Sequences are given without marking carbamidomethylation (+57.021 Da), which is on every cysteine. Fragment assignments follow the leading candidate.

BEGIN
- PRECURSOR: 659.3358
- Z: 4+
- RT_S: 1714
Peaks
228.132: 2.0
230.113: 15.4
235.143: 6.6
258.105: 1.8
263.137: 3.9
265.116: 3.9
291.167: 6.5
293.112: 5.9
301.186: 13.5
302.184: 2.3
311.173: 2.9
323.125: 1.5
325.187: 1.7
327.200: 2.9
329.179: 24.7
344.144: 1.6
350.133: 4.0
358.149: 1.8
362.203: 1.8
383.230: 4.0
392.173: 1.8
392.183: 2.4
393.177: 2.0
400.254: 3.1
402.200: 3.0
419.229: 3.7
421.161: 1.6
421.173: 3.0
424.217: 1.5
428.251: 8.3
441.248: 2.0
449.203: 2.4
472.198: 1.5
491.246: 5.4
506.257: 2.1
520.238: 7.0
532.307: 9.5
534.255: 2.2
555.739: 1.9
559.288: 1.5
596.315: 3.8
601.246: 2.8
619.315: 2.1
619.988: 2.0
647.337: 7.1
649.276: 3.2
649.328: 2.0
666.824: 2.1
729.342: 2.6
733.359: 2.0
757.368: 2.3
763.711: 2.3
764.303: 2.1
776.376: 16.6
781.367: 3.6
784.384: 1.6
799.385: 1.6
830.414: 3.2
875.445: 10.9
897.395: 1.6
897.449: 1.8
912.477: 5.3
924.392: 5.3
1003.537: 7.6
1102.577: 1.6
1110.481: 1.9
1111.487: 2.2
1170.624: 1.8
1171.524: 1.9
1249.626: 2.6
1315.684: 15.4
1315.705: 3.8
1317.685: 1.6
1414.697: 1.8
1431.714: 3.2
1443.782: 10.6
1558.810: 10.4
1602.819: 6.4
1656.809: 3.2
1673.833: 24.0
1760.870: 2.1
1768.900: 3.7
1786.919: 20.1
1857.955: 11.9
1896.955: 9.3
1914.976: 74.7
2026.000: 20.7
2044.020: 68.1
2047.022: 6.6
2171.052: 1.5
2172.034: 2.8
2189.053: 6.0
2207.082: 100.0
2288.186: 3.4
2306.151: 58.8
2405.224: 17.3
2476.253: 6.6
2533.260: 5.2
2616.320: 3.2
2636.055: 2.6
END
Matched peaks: y3 (291.167), y4 (419.229), y5 (532.307), y6 (647.337), y7 (776.376), y8 (875.445), y9 (1003.537), y10²⁺ (559.288), y12 (1315.684), y13 (1443.782), y14 (1558.810), y15 (1673.833), y16 (1786.919), y16³⁺ (596.315), y17 (1857.955), y17³⁺ (619.988), y18 (1914.976), y19 (2044.020), y20 (2207.082), y21 (2306.151), y22 (2405.224), y23 (2476.253), y24 (2533.260), b3 (230.113), b4 (329.179), b5 (428.251), y4-NH3 (402.200), y15-NH3 (1656.809), y16-H2O (1768.900), y18-H2O (1896.955), y19-H2O (2026.000), y20-H2O (2189.053), b4-H2O (311.173), b9-H2O (830.414), a4 (301.186), a5 (400.254), GAV internal (228.132), VY-CO internal (235.143), VY internal (263.137), YE-CO internal (265.116), YE internal (293.112), KPT internal (327.200), IDD internal (344.144), YEG internal (350.133), VYE internal (392.183), YEGA internal (421.173), KPTN internal (441.248), VYEG internal (449.203)
Candidate peptides:
#1 TGAVVYEGAIDDKPTNKVEDIQGSK - very strong, 99%
Mods: none
Formula: C113H184N30O42
Theoretical neutral mass: 2633.3184 Da
Precursor mass error: -1.6 ppm
Share of listed intensity explained: 83%
Bonds covered: 21 of 24
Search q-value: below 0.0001
Species: Caulobacter vibrioides
Residues the ladder does not order: P14-T15, G23-K25

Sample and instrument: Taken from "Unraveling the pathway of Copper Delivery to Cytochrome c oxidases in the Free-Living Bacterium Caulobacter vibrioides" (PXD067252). Taxonomy: Caulobacter vibrioides NA1000. Experimental condition: strain: NA1000; material: whole cells. Enzymatic digestion was performed using trypsin. Spectrometer: timsTOF Pro.